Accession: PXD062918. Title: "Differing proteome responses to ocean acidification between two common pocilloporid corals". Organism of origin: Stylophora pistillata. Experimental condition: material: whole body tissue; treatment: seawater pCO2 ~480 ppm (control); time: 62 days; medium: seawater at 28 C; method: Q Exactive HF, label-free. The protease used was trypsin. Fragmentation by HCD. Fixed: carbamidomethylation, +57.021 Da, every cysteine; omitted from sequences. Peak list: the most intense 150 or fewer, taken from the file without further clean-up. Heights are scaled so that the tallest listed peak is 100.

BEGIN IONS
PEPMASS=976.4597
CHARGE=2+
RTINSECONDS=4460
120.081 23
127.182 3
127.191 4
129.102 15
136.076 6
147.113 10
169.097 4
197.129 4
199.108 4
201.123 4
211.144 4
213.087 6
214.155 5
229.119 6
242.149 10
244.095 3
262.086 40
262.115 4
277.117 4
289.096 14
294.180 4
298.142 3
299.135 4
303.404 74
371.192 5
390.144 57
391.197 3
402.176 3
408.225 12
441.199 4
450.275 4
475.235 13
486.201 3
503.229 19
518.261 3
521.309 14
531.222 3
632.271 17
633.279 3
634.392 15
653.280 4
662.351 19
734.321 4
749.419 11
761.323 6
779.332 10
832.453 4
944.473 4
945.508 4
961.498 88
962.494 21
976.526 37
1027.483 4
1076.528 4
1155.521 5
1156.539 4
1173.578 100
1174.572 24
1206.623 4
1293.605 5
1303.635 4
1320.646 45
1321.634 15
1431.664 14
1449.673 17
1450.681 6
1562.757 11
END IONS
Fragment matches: F immonium = 120.081 | y1-H2O = 129.102 | y1 = 147.113 | int DL-CO = 201.123 | int PD = 213.087 | int QI-CO = 214.155 | int DL = 229.119 | int QI = 242.149 | b2 = 262.086 | int EF = 277.117 | int CQ = 289.096 | y2 = 294.180 | int QIE = 371.192 | b3 = 390.144 | y3-NH3 = 391.197 | y3 = 408.225 | int PDDL = 441.199 | a4 = 475.235 | b4-NH3 = 486.201 | b4 = 503.229 | int QIEF = 518.261 | y4 = 521.309 | int CQIE = 531.222 | b5 = 632.271 | b5 iso1 = 633.279 | y5 = 634.392 | int PDPDDL = 653.280 | y6 = 749.419 | b6-H2O = 761.323 | b6 = 779.332 | y8-NH3 = 944.473 | y8 = 961.498 | y8 iso1 = 962.494 | y9 = 1076.528 | y10 = 1173.578 | y10 iso1 = 1174.572 | y11 = 1320.646
Candidates, best first: {"TCQIEFPDPDDLLNFK": "99%"}
Chemical formula: C87H130N20O29S; Monoisotopic mass: 1950.9033 Da; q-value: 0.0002; Protein match: E2 NEDD8-conjugating enzyme (Ube2m, A0A2B4SQZ3); Organism: Stylophora pistillata; Stretches of unproven order: T1-C2, P9-D10